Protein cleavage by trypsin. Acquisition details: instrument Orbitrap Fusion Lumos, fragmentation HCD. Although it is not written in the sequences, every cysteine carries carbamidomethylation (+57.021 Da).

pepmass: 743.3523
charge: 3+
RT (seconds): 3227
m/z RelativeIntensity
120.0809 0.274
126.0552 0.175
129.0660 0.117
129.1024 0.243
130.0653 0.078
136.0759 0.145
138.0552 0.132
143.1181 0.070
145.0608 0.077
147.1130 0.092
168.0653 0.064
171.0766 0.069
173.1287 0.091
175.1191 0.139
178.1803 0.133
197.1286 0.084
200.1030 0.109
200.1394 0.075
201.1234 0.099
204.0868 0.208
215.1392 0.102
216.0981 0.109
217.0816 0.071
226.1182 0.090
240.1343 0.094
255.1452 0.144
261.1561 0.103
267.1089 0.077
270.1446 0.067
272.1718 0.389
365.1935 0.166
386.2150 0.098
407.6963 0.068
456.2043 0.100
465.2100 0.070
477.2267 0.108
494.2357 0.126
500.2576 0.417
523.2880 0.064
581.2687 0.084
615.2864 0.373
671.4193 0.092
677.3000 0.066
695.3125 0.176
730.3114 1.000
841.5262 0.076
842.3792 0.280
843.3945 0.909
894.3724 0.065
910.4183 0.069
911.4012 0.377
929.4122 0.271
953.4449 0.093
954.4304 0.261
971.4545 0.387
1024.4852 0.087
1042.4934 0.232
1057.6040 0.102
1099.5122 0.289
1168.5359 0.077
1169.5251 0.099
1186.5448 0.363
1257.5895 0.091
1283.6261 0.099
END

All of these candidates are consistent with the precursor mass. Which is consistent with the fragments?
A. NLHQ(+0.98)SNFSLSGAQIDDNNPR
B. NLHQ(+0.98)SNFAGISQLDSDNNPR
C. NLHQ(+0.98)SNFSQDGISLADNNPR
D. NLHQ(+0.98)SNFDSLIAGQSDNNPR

Which one? A, NLHQ(+0.98)SNFSLSGAQIDDNNPR.

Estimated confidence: 0.90
Could also be: N(+0.98)LHQSNFSLSGAQIDDNNPR (confidence 0.05)
Peak labels for the leading candidate: 730.3114 = y6; 843.3945 = y7; 500.2576 = y4; 272.1718 = y2; 971.4545 = y8; 911.4012 = b8-H2O; 615.2864 = y5; 1186.5448 = b11; 1099.5122 = y10; 842.3792 = b7; 120.0809 = F immonium; 929.4122 = b8; 954.4304 = y8-NH3; 1042.4934 = b9; 695.3125 = b6; 365.1935 = b3; 255.1452 = y2-NH3; 175.1191 = y1; 494.2357 = b4; 129.0660 = int. GA; 216.0981 = int. SGA; 200.1030 = int. AQ; 477.2267 = y8-H2O 2+; 456.2043 = b8-H2O 2+; 1169.5251 = b11-NH3; 201.1234 = int. SL; 386.2150 = y3; 953.4449 = y8-H2O; 1257.5895 = b12; 173.1287 = int. SL-CO; 1024.4852 = b9-H2O; 581.2687 = b5; 267.1089 = int. HQ(+0.98); 1168.5359 = b11-H2O; 145.0608 = int. SG; 200.1394 = a2; 217.0816 = int. Q(+0.98)S; 465.2100 = b8 2+; 677.3000 = b6-H2O